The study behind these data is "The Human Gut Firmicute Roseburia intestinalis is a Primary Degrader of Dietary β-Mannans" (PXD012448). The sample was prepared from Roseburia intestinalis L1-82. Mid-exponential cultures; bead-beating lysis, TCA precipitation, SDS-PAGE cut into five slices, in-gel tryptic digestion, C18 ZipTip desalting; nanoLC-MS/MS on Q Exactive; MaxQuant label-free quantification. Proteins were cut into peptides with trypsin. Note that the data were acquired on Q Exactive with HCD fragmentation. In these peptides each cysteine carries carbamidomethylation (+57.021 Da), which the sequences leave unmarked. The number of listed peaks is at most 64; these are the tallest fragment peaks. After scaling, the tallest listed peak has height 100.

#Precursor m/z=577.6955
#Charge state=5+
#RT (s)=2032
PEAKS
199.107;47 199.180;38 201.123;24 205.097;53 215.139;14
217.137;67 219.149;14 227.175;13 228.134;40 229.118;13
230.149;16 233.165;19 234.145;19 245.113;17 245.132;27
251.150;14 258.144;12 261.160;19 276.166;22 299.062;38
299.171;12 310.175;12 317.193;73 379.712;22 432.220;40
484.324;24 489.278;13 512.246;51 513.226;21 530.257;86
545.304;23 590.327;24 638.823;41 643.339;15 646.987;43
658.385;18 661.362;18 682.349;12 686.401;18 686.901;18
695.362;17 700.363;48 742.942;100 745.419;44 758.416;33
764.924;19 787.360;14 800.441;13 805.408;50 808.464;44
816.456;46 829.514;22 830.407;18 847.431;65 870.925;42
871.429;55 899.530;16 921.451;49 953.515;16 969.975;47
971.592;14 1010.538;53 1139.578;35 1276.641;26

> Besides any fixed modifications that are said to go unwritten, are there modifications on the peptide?
No modification to report.

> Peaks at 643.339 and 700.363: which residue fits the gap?
The observed gap, 57.024, agrees with the residue mass of glycine (G), 57.021.

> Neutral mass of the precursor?
The m/z less the proton mass (1.00728), all multiplied by 5, is 2883.441 Da.

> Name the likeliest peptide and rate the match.
KEGNTIGFVPTMGYLHEGHASLIDAAR
Certainty: 99%
Other possibilities: none

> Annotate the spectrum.
317.193 -> y3 | 432.220 -> y4 | 545.304 -> y5 | 658.385 -> y6 | 745.419 -> y7 | 816.456 -> y8 | 953.515 -> y9 | 1010.538 -> y10 | 1139.578 -> y11 | 1276.641 -> y12 | 638.823 -> y12++ | 695.362 -> y13++ | 805.408 -> y15++ | 870.925 -> y16++ | 921.451 -> y17++ | 969.975 -> y18++ | 646.987 -> y18+++ | 258.144 -> b2 | 530.257 -> b5 | 643.339 -> b6 | 700.363 -> b7 | 847.431 -> b8 | 512.246 -> b5-H2O | 513.226 -> b5-NH3 | 682.349 -> b7-H2O | 830.407 -> b8-NH3 | 230.149 -> a2 | 199.107 -> internal PT | 199.180 -> internal LI-CO | 201.123 -> internal SL | 205.097 -> internal GF | 215.139 -> internal TI | 227.175 -> internal LI | 229.118 -> internal ID | 251.150 -> internal LH | 871.429 -> y16++ iso1